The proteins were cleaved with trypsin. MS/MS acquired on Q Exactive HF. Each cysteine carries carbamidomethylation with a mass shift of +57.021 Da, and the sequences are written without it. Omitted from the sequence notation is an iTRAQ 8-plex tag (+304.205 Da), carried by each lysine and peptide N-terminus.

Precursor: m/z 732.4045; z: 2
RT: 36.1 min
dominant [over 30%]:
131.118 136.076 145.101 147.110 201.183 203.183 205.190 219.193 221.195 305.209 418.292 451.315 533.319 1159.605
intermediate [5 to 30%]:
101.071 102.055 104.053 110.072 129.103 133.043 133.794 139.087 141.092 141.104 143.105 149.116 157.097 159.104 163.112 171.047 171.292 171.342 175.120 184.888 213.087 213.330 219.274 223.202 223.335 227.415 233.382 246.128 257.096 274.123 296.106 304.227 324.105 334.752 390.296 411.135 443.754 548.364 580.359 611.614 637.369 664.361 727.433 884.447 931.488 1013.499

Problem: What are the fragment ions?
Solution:
451.315  y1
580.359  y2
931.488  y5
418.292  b1
533.319  b2
664.361  b3
884.447  b5
1013.499  b6
390.296  a1
102.055  imm(E)
104.053  imm(M)
136.076  imm(Y)
305.209  cleaved tag

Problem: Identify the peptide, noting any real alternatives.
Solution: {"LDMYGEK": "probable, 95%"}

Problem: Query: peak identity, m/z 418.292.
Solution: The signal at m/z 418.292 corresponds to b1, namely the first residue (L), charge 1+.

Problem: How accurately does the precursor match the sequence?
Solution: The computed m/z is 732.4048; the error is therefore -0.5 ppm.